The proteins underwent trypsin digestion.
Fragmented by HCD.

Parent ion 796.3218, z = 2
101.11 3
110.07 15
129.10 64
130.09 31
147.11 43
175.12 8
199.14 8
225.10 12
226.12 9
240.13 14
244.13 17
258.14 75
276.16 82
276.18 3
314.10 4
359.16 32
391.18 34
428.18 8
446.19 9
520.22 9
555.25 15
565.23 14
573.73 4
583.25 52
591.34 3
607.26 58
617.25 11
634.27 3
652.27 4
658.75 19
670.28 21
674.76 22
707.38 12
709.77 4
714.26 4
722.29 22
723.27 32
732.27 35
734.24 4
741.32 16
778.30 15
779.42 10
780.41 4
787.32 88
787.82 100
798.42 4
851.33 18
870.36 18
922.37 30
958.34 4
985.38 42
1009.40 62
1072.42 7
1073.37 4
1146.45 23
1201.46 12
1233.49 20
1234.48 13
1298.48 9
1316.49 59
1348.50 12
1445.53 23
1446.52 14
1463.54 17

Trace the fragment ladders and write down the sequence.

Neutral precursor mass: 1590.629 Da, from m/z 796.3218 at charge 2+.

The y ions, taken from the C-terminus, build up from water plus a proton (19.018):
y1 147.11: +128.09 = K
y2 276.16: +129.05 = E
y3 391.18: +115.02 = D
y4 520.22: +129.04 = E
y5 607.26: +87.04 = S
y6 722.29: +115.03 = D
y7 851.33: +129.04 = E
y8 922.37: +71.04 = A
y9 1009.40: +87.03 = S
y10 1146.45: +137.05 = H
y11 1233.49: +87.04 = S
y12 1348.50: +115.01 = D
y13 1463.54: +115.04 = D
What remains between the final y ion and the whole peptide (MH+)? 128.10 = K

b fragments, read from the N-terminus, starting with one proton (1.007):
b2 244.13: +243.12 = a gap (could be D + K, or R + S, in either order)
b3 359.16: +115.03 = D
b4 446.19: +87.03 = S
b5 583.25: +137.06 = H
b6 670.28: +87.03 = S
b7 741.32: +71.04 = A
b8 870.36: +129.04 = E
b9 985.38: +115.02 = D
b10 1072.42: +87.04 = S
b11 1201.46: +129.04 = E
b12 1316.49: +115.03 = D
b13 1445.53: +129.04 = E
The whole peptide (MH+ - H2O) lies 128.10 above the last b ion, matching K

Record: peptide KDDSHSAEDSEDEK, matched; mass 1590.628 Da, calculated.

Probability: 99%
Explained peaks: a(1) = 101.11 | immonium H = 110.07 | y(1)-H2O = 129.10 | y(1)-NH3 = 130.09 | y(1) = 147.11 | internal SH = 225.10 | b(2)-H2O = 226.12 | b(2) = 244.13 | y(2)-H2O = 258.14 | y(2) = 276.16 | b(3) = 359.16 | y(3) = 391.18 | b(4)-H2O = 428.18 | b(4) = 446.19 | y(4) = 520.22 | a(5) = 555.25 | b(5)-H2O = 565.23 | y(10)^2 = 573.73 | b(5) = 583.25 | y(5) = 607.26 | y(11)^2 = 617.25 | b(6)-H2O = 652.27 | b(12)^2 = 658.75 | b(6) = 670.28 | y(12)^2 = 674.76 | b(13)-H2O^2 = 714.26 | y(6) = 722.29 | b(13)^2 = 723.27 | y(13)^2 = 732.27 | b(7) = 741.32 | precursor-H2O^2 = 787.32 | precursor-NH3^2 = 787.82 | y(7) = 851.33 | b(8) = 870.36 | y(8) = 922.37 | b(9) = 985.38 | y(9) = 1009.40 | b(10) = 1072.42 | y(10) = 1146.45 | b(11) = 1201.46 | y(11) = 1233.49 | b(12)-H2O = 1298.48 | b(12) = 1316.49 | y(12) = 1348.50 | b(13) = 1445.53 | y(13)-NH3 = 1446.52 | y(13) = 1463.54